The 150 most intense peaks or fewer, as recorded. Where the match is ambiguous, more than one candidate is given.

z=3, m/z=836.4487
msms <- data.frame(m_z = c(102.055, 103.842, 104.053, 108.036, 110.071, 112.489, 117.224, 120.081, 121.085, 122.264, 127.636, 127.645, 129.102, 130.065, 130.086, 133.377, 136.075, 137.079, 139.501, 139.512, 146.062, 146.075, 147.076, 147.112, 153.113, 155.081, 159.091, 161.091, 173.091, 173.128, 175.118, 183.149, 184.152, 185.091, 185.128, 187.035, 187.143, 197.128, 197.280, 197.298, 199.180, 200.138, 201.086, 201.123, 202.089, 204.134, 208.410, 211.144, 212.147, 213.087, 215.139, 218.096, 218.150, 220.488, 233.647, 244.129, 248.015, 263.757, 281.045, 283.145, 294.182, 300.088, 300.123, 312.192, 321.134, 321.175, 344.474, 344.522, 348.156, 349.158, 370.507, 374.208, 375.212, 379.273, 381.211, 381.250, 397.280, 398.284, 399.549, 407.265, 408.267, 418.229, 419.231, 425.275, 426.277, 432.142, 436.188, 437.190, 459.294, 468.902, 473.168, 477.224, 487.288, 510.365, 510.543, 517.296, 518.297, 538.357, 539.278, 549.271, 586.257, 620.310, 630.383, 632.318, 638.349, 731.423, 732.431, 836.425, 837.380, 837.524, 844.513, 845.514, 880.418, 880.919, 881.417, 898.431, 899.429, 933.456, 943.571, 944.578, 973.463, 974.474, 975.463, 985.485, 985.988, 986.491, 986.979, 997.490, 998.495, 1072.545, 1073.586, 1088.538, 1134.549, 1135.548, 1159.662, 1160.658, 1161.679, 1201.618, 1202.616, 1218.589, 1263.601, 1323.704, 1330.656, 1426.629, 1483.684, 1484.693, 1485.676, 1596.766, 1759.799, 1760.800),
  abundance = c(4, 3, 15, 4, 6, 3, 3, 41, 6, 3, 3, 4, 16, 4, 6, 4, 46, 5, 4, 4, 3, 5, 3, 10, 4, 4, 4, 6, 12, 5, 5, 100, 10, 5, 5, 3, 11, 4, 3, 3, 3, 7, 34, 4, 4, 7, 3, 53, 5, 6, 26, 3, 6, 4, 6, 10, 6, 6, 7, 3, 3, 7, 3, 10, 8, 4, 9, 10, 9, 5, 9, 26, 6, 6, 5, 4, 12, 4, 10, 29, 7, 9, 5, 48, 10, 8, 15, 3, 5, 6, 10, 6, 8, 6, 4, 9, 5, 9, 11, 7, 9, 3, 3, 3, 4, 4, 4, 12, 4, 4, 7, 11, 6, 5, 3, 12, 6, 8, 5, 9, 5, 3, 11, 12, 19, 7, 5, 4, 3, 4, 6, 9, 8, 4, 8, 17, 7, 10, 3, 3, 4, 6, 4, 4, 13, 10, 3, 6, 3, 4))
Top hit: PITLIPIYIGYEHVMEVGTYAK (prob. 0.99)
Chemical formula: C119H183N25O32S | Calculated mass: 2506.3182 Da | Precursor error: +2.4 ppm | Explained intensity: 48% | Backbone bonds with an ion: 16 of 21 | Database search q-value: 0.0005 | Measured neutral mass: 2506.324 Da
What each peak is:
* 102.06 = immonium E
* 104.05 = immonium M
* 110.07 = immonium H
* 129.10 = y1-H2O
* 130.09 = y1-NH3
* 136.08 = immonium Y
* 137.08 = immonium Y 13C
* 147.11 = y1
* 183.15 = a2
* 184.15 = a2 13C
* 200.14 = y2-H2O
* 201.12 = y2-NH3
* 211.14 = b2
* 212.15 = b2 13C
* 218.15 = y2
* 294.18 = b3-H2O
* 312.19 = b3
* 374.21 = internal PIY
* 375.21 = internal PIY 13C
* 381.21 = y3
* 397.28 = a4
* 398.28 = a4 13C
* 407.27 = b4-H2O
* 408.27 = b4-H2O 13C
* 425.28 = b4
* 426.28 = b4 13C
* 487.29 = internal IPIY
* 510.37 = a5
* 538.36 = b5
* 539.28 = y5
* 638.35 = y6
* 880.42 = y15++
* 880.92 = y15++ 13C
* 881.42 = y15++ 13C2
* 898.43 = y8
* 899.43 = y8 13C
* 985.49 = y17++
* 985.99 = y17++ 13C
* 986.49 = y17++ 13C2
* 997.49 = y9
* 998.50 = y9 13C
* 1134.55 = y10
* 1135.55 = y10 13C
* 1263.60 = y11
* 1483.68 = y13
* 1484.69 = y13 13C
* 1596.77 = y14

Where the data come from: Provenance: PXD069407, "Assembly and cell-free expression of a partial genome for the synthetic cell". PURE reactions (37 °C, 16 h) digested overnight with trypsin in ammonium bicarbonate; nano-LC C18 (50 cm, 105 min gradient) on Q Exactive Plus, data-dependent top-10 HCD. Conditions of this sample: material: cell-free expression reaction (PURE system); time: 16 h at 37 °C; extract: tryptic digest. Proteins were cut into peptides with trypsin.